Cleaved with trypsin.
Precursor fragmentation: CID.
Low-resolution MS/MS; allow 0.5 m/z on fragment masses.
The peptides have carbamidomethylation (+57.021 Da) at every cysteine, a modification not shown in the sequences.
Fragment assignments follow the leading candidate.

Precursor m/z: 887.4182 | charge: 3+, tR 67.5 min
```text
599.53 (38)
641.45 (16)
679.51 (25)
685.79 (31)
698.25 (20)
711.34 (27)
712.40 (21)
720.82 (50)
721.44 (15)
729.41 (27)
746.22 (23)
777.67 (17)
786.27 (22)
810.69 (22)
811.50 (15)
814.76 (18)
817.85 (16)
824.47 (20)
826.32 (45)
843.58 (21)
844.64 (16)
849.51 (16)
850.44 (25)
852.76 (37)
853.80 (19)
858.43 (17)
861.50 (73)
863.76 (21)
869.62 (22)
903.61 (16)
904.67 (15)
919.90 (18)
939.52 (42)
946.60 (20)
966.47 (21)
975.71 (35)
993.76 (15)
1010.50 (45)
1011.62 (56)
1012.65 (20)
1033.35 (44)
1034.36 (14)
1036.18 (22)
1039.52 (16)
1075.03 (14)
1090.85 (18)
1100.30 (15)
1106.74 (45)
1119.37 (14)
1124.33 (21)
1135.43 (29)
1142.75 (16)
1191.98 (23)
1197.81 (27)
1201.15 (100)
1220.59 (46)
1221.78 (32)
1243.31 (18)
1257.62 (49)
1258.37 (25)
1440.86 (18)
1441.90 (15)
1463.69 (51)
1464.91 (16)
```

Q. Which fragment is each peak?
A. 599.53: b9++, 641.45: b5, 685.79: b11++, 711.34: y6, 720.82: b12++, 824.47: y7, 826.32: b14++, 861.50: b15++, 939.52: y8, 975.71: b17++, 1010.50: y9, 1011.62: b8, 1012.65: b8 isotope, 1033.35: b18++, 1106.74: b19++, 1124.33: y20++, 1135.43: b20++, 1220.59: y11, 1221.78: y11 isotope, 1257.62: b22++, 1440.86: b12, 1441.90: b12 isotope, 1463.69: y14

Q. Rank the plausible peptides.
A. SYYNLEKLWGDAPLADLDFGMNQ
Reliability: very high